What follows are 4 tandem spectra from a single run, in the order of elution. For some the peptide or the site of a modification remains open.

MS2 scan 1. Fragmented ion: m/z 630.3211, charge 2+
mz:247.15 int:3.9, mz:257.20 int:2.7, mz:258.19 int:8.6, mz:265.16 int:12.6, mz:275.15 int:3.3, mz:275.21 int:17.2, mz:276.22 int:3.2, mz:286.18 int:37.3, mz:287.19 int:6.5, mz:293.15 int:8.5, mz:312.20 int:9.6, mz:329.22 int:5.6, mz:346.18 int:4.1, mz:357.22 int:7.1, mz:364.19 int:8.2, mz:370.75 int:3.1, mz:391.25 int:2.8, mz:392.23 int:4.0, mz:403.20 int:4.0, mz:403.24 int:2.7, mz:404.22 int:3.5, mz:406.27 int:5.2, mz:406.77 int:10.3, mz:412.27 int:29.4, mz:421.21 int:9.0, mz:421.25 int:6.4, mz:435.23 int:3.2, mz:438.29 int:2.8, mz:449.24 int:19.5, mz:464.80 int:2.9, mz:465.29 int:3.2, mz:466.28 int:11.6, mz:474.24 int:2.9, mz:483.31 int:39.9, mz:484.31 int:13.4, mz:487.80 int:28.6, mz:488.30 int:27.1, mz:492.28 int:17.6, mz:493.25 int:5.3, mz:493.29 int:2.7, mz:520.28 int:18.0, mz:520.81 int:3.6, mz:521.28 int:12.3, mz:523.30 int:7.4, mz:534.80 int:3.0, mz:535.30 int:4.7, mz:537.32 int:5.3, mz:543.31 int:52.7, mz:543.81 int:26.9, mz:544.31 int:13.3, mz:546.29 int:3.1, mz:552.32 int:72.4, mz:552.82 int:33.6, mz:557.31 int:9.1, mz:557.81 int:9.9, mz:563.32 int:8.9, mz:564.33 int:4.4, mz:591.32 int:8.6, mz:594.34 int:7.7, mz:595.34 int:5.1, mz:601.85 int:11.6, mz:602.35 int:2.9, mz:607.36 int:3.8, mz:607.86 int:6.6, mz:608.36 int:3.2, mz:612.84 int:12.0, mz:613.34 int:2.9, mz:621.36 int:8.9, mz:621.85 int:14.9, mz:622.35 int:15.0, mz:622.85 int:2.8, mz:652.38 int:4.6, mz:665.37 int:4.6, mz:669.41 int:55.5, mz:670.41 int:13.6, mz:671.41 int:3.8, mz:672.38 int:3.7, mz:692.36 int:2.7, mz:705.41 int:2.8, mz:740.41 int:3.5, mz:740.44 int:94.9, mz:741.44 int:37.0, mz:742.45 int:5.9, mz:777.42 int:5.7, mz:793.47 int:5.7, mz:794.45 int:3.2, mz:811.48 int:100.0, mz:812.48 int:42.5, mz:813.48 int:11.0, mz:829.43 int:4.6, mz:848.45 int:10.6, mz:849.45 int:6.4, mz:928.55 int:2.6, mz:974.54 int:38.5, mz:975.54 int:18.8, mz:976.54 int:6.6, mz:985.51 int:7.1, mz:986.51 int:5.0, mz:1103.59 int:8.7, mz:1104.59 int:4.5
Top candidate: GVEYAAK[Carboxymethyl]AHQK
Confidence: 75%
Peak identities:
ion	m/z
y2-H2O	257.20
a3 or y2-NH3	258.19
y2	275.21
b3	286.18
y6^2+	370.75
y7^2+	406.27
y3	412.27
a4	421.21
b4	449.24
y4-H2O	465.29
y4-NH3	466.28
y4	483.31
y4 iso1	484.31
y8^2+	487.80
a5	492.28
b5	520.28
y9^2+	552.32
b10^2+	557.31
a6	563.32
b6	591.32
y10^2+	601.85
parent-H2O^2+	621.36
y5-NH3	652.38
y5	669.41
y5 iso1	670.41
y6	740.44
y6 iso1	741.44
b7	777.42
y7-H2O	793.47
y7	811.48
y7 iso1	812.48
b8	848.45
b8 iso1	849.45
y8	974.54
y8 iso1	975.54
b9	985.51
b9 iso1	986.51
y9	1103.59
y9 iso1	1104.59

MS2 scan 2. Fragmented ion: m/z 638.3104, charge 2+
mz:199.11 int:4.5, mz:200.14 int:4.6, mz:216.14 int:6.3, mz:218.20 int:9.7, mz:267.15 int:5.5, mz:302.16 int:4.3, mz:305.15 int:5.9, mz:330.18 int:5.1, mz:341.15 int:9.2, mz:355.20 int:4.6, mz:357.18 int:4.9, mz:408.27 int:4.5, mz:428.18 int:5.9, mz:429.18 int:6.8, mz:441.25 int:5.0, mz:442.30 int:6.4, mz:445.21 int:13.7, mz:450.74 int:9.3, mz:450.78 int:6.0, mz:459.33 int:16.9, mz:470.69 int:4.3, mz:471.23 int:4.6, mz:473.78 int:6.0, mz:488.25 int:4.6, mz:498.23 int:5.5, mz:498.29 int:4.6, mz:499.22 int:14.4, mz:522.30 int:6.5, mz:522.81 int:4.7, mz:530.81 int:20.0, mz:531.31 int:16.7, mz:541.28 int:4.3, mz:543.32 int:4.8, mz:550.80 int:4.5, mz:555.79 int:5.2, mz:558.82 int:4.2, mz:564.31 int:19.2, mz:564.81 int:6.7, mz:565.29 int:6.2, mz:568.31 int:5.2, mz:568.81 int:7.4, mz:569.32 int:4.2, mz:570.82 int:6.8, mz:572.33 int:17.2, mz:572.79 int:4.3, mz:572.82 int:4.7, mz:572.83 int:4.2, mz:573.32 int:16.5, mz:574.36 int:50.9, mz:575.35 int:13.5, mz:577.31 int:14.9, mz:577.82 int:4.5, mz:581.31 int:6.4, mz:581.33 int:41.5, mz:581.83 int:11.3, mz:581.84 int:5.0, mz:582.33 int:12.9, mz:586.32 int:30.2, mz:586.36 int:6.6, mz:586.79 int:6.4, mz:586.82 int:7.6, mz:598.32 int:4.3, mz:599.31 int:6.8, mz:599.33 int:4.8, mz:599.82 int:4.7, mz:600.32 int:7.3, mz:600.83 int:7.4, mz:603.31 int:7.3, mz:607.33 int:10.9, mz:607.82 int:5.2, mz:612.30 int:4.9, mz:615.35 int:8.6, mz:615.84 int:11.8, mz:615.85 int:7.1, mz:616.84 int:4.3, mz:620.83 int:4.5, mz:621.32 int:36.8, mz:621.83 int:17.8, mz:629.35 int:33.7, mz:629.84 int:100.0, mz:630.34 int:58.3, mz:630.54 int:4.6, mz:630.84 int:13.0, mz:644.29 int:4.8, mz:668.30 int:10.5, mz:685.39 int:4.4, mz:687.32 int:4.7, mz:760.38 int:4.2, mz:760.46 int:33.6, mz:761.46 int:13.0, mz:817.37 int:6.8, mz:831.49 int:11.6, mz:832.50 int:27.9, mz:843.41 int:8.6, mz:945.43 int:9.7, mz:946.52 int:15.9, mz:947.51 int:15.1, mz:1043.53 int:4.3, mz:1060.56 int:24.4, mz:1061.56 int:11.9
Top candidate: NTNDAK[Carboxymethyl]DQIAK
Confidence: 75%
Peak identities:
ion	m/z
b2-NH3	199.11
y2-H2O	200.14
b2	216.14
y2	218.20
a3	302.16
b3	330.18
b4-NH3	428.18
y4-NH3	442.30
b4	445.21
y4	459.33
a5	488.25
b5-H2O	498.23
b5-NH3	499.22
y9^2+	530.81
y10-H2O^2+	572.33
y5	574.36
y5 iso1	575.35
y10^2+	581.33
parent-H2O^2+	629.35
b6-NH3	685.39
y6	760.46
y6 iso1	761.46
b7	817.37
y7	831.49
b8	945.43
y8	946.52
y9-NH3	1043.53
y9	1060.56
y9 iso1	1061.56

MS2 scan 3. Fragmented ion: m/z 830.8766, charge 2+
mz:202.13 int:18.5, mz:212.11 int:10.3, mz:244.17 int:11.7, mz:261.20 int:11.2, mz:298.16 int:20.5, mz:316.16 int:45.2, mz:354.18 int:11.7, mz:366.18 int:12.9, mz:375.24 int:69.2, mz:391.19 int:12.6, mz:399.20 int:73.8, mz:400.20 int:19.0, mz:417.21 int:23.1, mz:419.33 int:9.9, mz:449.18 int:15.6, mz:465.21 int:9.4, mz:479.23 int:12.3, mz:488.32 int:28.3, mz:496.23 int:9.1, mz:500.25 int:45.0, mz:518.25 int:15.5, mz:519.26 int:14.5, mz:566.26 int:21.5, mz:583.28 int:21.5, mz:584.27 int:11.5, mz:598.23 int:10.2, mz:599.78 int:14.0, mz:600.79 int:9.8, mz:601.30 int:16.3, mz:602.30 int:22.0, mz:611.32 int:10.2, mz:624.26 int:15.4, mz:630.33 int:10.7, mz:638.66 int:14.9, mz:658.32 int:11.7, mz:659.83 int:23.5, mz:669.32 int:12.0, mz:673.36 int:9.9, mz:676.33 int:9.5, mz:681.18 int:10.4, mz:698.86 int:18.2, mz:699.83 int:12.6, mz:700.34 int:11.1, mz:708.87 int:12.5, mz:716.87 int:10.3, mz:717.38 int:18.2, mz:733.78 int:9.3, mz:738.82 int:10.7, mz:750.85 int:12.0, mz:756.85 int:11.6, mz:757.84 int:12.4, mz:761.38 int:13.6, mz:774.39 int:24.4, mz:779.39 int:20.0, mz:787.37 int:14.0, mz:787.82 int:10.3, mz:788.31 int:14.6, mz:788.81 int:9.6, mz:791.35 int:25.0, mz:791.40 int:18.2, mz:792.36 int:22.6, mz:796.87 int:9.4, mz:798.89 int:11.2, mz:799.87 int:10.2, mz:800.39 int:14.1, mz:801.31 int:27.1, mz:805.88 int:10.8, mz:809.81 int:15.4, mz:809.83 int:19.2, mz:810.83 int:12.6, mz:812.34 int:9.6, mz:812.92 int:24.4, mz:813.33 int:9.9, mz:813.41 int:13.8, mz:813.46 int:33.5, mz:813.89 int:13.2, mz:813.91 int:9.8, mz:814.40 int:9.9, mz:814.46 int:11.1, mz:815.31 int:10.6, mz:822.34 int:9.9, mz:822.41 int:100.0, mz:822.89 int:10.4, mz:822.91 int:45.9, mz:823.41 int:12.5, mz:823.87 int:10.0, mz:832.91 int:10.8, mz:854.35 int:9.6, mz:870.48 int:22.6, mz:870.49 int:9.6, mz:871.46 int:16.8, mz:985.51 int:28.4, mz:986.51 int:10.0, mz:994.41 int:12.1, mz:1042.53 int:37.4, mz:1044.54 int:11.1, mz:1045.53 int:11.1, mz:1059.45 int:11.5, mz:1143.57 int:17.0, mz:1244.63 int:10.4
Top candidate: NNSTTTGN[Deamidated]GPNNINNK
Confidence: 50%
Could also be: NNSTTTGNGPN[Deamidated]NINNK, 45%
Organism: Saccharomyces cerevisiae
Peak identities, assuming the first:
ion	m/z
b2-NH3	212.11
y2-NH3	244.17
y2	261.20
b3-H2O	298.16
b3	316.16
y3	375.24
b4-H2O	399.20
b4	417.21
y4	488.32
b5-H2O	500.25
b5	518.25
b6-H2O	601.30
b6-NH3 or y5	602.30
b7-H2O	658.32
y13^2+	673.36
b7	676.33
b8	791.35
y7	813.46
y8	870.48
y9	985.51
y9 iso1	986.51
y10	1042.53
b11	1059.45
y11	1143.57
y12	1244.63

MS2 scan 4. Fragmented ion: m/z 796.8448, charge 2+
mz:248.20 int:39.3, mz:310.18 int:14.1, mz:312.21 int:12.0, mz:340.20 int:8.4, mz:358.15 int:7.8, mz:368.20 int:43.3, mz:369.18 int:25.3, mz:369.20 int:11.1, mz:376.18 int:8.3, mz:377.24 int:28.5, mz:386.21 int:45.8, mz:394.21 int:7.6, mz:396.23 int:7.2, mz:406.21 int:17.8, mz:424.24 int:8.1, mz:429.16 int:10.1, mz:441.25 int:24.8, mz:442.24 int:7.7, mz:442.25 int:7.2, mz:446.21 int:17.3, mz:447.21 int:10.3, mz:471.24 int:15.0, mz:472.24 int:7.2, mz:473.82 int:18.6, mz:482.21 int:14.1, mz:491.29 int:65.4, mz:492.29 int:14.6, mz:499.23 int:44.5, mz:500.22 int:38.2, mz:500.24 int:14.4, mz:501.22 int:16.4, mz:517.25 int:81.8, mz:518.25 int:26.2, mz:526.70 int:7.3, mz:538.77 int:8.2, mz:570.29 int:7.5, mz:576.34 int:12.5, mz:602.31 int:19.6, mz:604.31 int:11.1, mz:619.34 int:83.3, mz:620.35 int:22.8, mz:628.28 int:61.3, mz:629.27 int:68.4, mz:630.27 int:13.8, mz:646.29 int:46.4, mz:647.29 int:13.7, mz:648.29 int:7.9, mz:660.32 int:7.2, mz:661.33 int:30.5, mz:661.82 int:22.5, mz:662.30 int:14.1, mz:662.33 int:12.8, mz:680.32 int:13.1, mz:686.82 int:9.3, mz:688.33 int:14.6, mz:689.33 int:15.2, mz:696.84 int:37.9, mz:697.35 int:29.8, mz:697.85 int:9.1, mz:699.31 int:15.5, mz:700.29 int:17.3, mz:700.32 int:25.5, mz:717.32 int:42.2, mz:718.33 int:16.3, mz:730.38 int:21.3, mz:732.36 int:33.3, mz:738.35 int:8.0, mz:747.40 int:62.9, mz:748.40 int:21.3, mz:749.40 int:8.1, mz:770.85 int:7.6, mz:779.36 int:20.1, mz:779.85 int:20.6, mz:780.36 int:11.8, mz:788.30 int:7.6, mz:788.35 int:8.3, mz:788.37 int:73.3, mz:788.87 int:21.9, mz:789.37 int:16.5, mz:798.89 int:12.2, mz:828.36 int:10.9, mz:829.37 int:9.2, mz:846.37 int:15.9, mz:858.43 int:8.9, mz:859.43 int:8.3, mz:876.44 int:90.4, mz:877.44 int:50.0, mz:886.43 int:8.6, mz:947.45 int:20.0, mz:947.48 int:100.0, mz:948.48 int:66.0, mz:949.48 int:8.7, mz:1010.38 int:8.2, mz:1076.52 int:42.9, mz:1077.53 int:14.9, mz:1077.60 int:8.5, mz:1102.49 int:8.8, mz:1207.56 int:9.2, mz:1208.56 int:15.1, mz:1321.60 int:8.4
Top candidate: EAANMEAEQQNETK
Confidence: 99%
Molecular formula: C62H101N19O28S
Precursor mass error: -2.1 ppm
Backbone bonds with an ion: 12 of 13
Organism: Saccharomyces cerevisiae
Peak identities:
ion	m/z
y2	248.20
a4	358.15
b4-H2O	368.20
y3	377.24
b4	386.21
y4	491.29
y4 iso1	492.29
b5-H2O	499.23
b5	517.25
b5 iso1	518.25
y9^2+	538.77
y5-NH3	602.31
y10^2+	604.31
y5	619.34
y5 iso1	620.35
b6-H2O	628.28
b6-NH3	629.27
b6-NH3 iso1	630.27
b6	646.29
b6 iso1	647.29
y11^2+	661.33
a7	689.33
y12^2+	696.84
b7-H2O	699.31
b7-NH3	700.32
b7	717.32
b7 iso1	718.33
y6-NH3	730.38
y13^2+	732.36
y6	747.40
y6 iso1	748.40
b8-H2O	828.36
b8	846.37
y7-H2O	858.43
y7	876.44
y7 iso1	877.44
y8	947.48
y8 iso1	948.48
y9	1076.52
y9 iso1	1077.53
b10	1102.49
y10	1207.56
y11	1321.60

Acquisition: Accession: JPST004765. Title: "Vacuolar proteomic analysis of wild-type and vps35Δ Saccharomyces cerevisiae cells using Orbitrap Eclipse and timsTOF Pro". Taxon: Saccharomyces cerevisiae. Label-free proteomics of vacuoles isolated from wild-type and vps35Δ (retromer-deficient) Saccharomyces cerevisiae BY4741 cells harvested at stationary phase. The aim is to identify retromer cargoes that accumulate on vacuoles when retromer fails and that promote vacuolar membrane curvature linked to lipid droplet degradation. Sample details: strain: BY4741; material: isolated vacuoles; genotype: vps35 deletion; time: stationary phase. enzyme=trypsin. MS2 resolution: low (0.5 m/z tolerance).